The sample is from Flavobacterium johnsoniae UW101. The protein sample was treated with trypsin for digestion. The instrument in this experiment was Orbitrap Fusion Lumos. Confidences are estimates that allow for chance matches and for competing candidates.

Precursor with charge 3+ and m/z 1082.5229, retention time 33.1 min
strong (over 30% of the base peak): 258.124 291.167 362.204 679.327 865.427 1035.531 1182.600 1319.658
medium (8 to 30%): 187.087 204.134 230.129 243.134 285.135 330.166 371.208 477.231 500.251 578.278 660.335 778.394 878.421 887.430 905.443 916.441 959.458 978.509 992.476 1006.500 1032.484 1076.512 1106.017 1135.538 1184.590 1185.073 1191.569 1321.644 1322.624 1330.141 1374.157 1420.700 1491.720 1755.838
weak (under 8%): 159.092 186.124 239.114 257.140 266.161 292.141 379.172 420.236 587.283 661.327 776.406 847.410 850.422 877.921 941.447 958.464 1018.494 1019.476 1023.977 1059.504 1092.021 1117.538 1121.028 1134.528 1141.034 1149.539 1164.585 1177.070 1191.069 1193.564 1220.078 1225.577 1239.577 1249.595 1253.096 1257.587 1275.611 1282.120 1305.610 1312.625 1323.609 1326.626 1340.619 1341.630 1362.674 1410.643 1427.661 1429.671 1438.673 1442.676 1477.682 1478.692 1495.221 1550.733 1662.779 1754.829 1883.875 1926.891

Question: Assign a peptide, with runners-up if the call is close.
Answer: AWLESPGHKENIEGNYTHFGISVTTDASGK
Confidence in the match: 99%
Not ruled out: none found

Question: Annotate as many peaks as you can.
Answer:
- 159.092: imm(W)
- 186.124: y2-H2O
- 204.134: y2
- 230.129: a2
- 239.114: internal TH
- 243.134: internal LE
- 257.140: internal HF-CO
- 258.124: b2
- 266.161: internal HK
- 285.135: internal HF
- 291.167: y3
- 292.141: internal PGH
- 330.166: internal LES
- 362.204: y4
- 371.208: b3
- 379.172: internal SPGH
- 420.236: internal PGHK
- 477.231: y5
- 500.251: b4
- 578.278: y6
- 587.283: b5
- 660.335: y13++
- 679.327: y7
- 778.394: y8
- 847.410: y9-H2O
- 850.422: a8
- 865.427: y9
- 877.921: y17++
- 878.421: b8
- 978.509: y10
- 1023.977: b18-NH3++
- 1032.484: b18++
- 1035.531: y11
- 1076.512: p-H2O+++
- 1106.017: b19++
- 1117.538: b10-H2O
- 1134.528: b20++
- 1164.585: y12-H2O
- 1182.600: y12
- 1191.069: b21++
- 1191.569: b21++ 13C
- 1225.577: b22-H2O++
- 1249.595: b11
- 1253.096: y23++
- 1275.611: b23-NH3++
- 1319.658: y13
- 1330.141: y25++
- 1362.674: b12
- 1420.700: y14
- 1429.671: y27-NH3++
- 1442.676: b26++
- 1491.720: b13
- 1662.779: b15
- 1754.829: y17
- 1755.838: y17 13C
- 1883.875: y18
- 1926.891: b17

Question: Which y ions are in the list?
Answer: y2, y3, y4, y5, y6, y7, y8, y9, y10, y11, y12, y13, y14, y17, y18, y23 and y25.

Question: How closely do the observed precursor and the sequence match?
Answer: The theoretical value, m/z 1082.5214, yields a relative error of +1.3 ppm.